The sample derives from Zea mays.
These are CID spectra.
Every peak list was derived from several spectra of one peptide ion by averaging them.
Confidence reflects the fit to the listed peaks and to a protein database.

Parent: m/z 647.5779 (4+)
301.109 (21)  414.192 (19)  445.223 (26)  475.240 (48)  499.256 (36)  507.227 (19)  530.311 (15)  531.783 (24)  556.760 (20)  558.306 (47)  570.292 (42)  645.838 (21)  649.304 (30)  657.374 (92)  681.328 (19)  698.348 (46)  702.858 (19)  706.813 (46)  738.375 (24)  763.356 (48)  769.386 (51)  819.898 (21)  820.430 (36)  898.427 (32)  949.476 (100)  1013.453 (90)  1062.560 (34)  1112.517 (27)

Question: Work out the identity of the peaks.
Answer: 949.476 b(8); 657.374 b(6); 1013.453 y(10); 769.386 y(8); 763.356 y(15)++; 475.240 b(8)++; 558.306 b(5); 706.813 y(14)++; 698.348 y(7); 570.292 y(6); 820.430 b(7); 499.256 y(5); 1062.560 b(9); 898.427 y(9); 649.304 y(13)++; 1112.517 y(11); 445.223 b(4); 531.783 b(9)++; 738.375 b(13)++; 301.109 DNA internal; 819.898 y(16)++; 645.838 b(11)++; 556.760 y(11)++; 702.858 b(12)++; 507.227 y(10)++; 414.192 LDNA internal; 681.328 y(7)-NH3; 530.311 a(5)

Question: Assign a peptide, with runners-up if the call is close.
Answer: GLHHLVYEILDNAVDEAQAGHASK, 0.99

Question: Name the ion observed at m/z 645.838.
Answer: That peak, m/z 645.838, is b(11)++: the first 11 residues (GLHHLVYEILD), charge 2+.

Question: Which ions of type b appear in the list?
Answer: b4, b5, b6, b7, b8, b9, b11, b12 and b13.

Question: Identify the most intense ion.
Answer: mz=949.476; ion=b(8); description=the first 8 residues (GLHHLVYE), charge 1+